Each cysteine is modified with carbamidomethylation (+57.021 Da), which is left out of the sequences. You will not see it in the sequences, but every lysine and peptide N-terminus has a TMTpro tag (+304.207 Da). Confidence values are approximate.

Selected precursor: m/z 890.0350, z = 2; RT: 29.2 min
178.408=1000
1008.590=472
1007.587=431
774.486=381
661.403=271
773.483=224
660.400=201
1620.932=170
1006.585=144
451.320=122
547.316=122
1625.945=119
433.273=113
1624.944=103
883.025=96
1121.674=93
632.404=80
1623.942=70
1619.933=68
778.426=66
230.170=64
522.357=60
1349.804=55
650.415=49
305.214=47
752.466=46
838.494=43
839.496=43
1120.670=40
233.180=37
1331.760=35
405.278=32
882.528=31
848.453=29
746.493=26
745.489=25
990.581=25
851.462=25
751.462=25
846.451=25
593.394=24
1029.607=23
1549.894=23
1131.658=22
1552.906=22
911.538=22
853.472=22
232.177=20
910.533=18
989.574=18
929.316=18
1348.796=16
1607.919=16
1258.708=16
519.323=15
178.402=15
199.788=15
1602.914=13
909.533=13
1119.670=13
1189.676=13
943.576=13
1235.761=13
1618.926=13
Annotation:
y1 451.32
y2 522.36
y3 593.39
y4 650.42
y5 751.46
y6 838.49
y7 909.53
y8 1006.59
y9 1119.67
b1 433.27
b2 547.32
b3 660.40
b4 773.48
a1 405.28
a2 519.32
a3 632.40
a4 745.49
whole tag 305.21
y6 isotope 839.50
Interpretation: QNIIPASTGAAK
Posterior probability: 99%
Formula: C66[13C]14H137N17[15N]4O23
Calculated monoisotopic mass: 1778.0547 Da
Precursor mass error: +0.4 ppm
Matched intensity: 25%
Bond coverage: 11 of 11
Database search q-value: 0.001
Specificity: one end was not made by the enzyme
Order taken from the database: none

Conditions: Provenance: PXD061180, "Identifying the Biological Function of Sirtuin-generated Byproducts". The biological material was derived from Homo sapiens. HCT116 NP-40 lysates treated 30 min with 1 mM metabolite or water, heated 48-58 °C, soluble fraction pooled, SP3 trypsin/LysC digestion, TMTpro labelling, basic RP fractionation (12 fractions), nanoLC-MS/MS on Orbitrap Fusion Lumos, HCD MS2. The sample: strain: HCT116; material: cell lysate; extract: soluble fraction after 48-58 °C heat gradient; multiplexed treatments: water control, O-acetyl-ADP-ribose, ADP-ribose, nicotinamide, NAD, AMP (1 mM each). Digested with trypsin. Instrument: Orbitrap Fusion Lumos; fragmentation: HCD.